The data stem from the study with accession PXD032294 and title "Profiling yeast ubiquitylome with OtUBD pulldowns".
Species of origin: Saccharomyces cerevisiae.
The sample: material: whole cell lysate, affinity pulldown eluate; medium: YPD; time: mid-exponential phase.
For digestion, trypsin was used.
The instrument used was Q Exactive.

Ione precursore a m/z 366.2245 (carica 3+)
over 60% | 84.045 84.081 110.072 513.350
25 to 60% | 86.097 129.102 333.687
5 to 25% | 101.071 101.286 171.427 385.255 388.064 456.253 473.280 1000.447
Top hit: KQQAQPLRK
Probability correct: 0.90
PTMs: none; Chemical formula: C47H85N17O13; Mass error: +0.4 ppm; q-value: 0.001; Protein match: GDP-mannose transporter 1 (VRG4, P40107); Residues: 329-337; Precursor neutral mass: 1095.652 Da; Residues whose order the peaks leave open: K1-A4, P6-K9
What each peak is:
ion	m/z
Q-NH3 immonium	84.045
K-NH3 immonium	84.081
L/I immonium	86.097
Q immonium	101.071
y1-H2O	129.102
b4	456.253
y4	513.350